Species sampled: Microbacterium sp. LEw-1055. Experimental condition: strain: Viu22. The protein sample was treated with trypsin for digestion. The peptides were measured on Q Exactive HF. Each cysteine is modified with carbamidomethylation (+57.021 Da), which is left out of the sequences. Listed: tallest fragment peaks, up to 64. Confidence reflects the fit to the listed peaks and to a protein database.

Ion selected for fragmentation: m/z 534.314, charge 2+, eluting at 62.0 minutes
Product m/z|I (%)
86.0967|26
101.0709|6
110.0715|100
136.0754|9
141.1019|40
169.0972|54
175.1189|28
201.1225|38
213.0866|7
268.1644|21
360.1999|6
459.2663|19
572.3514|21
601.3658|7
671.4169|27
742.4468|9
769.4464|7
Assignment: DIPAVIVQGR [99%]
Intensity explained: 70%
Stretches of unproven order: D1-P3, Q8-G9
Peak annotations: immonium L/I = 86.0967; immonium Q = 101.0709; int. PA-CO = 141.1019; int. PA = 169.0972; y1 = 175.1189; a2 = 201.1225; int. PAV = 268.1644; y3 = 360.1999; y4 = 459.2663; y5 = 572.3514; y6 = 671.4169; y7 = 742.4468